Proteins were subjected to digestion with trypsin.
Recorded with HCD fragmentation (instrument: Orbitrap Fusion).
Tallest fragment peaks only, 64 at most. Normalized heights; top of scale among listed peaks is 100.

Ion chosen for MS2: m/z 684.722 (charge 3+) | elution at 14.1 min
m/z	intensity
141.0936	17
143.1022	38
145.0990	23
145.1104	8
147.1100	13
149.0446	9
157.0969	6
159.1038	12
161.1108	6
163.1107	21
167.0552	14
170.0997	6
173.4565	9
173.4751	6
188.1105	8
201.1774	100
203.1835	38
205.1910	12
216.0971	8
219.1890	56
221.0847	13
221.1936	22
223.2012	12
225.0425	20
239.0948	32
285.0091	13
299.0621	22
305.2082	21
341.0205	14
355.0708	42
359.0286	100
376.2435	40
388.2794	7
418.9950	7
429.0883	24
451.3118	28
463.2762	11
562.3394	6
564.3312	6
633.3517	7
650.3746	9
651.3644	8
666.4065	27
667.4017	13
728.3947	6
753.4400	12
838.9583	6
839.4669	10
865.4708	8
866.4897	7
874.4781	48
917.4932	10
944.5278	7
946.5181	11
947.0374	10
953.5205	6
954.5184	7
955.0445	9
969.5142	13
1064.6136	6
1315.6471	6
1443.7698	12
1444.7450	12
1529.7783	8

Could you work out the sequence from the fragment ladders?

The neutral mass is 2051.144 Da for the 3+ precursor at m/z 684.722.

Start at 19.018 (water plus a proton) and follow the y series from the C-terminus:
y1 451.3118: +432.2940 = K(+304.21)
y3 666.4065: +215.0947 = possibly N + T, or Q + S (order not shown)
y4 753.4400: +87.0335 = S
y6 969.5142: +216.0742 = possibly D + T, or E + S (order not shown)
Between the last y ion and the whole peptide (MH+): 1082.64 = an unassigned stretch

In the b series, reading runs from the N-terminus and begins at a proton (1.007):
b1 376.2435: +375.2362 = A with the terminal +304.21
b2 463.2762: +87.0327 = S
b3 564.3312: +101.0550 = T
b4 651.3644: +87.0332 = S

Joining the ladders at b 651.3644 and y 969.5142: 432.28 = K(+304.21)

The steps fix (itraq8)-ASTSK(itraq8)<gap 216.0742>S<gap 215.0947>K(itraq8), where a mass stands for residues that they leave open.

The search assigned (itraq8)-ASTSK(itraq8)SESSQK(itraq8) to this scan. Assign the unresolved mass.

216.0742 = SE (calculated 216.075)
215.0947 = SQ (calculated 215.091)
Peptide mass: 2051.163 Da (calculated).

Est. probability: 99%
Peak annotations: 376.2435 b(1) | 451.3118 y(1) | 666.4065 y(3) | 969.5142 y(6) | 753.4400 y(4) | 463.2762 b(2) | 839.4669 y(10)++ 13C | 650.3746 b(7)++ | 865.4708 y(5)-NH3 | 651.3644 b(4) | 633.3517 b(4)-H2O | 564.3312 b(3) | 728.3947 b(9)-H2O++ | 562.3394 y(2)-NH3 | 838.9583 y(10)++